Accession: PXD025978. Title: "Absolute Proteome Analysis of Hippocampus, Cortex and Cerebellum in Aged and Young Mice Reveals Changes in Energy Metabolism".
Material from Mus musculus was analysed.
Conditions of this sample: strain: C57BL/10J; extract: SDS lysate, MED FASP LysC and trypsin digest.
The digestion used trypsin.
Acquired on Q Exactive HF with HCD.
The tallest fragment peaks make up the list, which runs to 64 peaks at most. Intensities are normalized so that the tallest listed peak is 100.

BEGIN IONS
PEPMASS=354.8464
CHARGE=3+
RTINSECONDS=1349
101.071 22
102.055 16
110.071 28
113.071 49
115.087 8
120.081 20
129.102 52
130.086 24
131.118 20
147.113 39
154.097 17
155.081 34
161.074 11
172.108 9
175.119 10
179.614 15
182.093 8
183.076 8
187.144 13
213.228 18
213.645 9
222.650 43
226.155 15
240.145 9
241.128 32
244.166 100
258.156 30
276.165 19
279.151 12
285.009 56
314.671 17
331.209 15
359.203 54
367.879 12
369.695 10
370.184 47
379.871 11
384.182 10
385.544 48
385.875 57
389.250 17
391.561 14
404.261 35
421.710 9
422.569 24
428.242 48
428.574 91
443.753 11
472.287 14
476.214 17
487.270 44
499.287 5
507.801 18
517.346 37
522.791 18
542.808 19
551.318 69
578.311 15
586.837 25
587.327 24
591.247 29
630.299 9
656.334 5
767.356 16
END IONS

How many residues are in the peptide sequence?
Peptide length = 9 residues.

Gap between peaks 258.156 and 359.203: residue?
Delta = 101.047; match: threonine (T) (residue mass 101.048).

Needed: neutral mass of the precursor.
1061.517 Da, found by subtracting 1.00728 from the m/z and multiplying the difference by 3.

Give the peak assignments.
147.113 → y1
244.166 → y2
476.214 → y4
591.247 → y5
258.156 → b2
359.203 → b3
472.287 → b4
129.102 → y1-H2O
130.086 → y1-NH3
226.155 → y2-H2O
240.145 → b2-H2O
241.128 → b2-NH3
331.209 → a3
102.055 → imm(E)

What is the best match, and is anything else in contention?
TRTLDCEPK (99%)

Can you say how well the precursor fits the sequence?
The deviation from the calculated m/z of 354.8465 is -0.2 ppm.

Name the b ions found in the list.
b2, b3 and b4.

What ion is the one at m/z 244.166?
m/z 244.166 is due to y2, that is, the last 2 residues (PK), charge 1+.

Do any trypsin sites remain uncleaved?
1 in total, after R2.